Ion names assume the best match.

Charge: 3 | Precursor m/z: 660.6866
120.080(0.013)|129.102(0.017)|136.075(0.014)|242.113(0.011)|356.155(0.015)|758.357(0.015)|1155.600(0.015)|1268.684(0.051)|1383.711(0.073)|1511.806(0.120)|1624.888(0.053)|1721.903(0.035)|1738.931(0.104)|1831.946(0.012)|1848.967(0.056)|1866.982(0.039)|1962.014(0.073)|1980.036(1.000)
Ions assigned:
| m/z | ion |
|---|---|
| 1980.036 | parent+ |
| 1511.806 | y15+ |
| 1738.931 | y17+ |
| 1383.711 | y14+ |
| 1848.967 | y18-H2O+ |
| 1624.888 | y16+ |
| 1268.684 | y13+ |
| 1866.982 | y18+ |
| 1721.903 | y17-NH3+ |
| 356.155 | b3+ |
| 758.357 | y8+ |
| 1155.600 | y12+ |
| 242.113 | b2+ |
Possible peptides: {"[Acetyl]-AQNLKDLAGRLPSGPRGMG": "90%"}
Theoretical neutral mass: 1979.0371 Da
Mass error: +0.5 ppm
Backbone bonds with an ion: 8 of 18
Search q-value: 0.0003
Protein's organism: Bos taurus
Measured neutral mass: 1979.038 Da

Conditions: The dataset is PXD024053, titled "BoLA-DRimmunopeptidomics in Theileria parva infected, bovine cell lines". Sample species: Bos taurus. No protease step here; the peptides were measured undigested.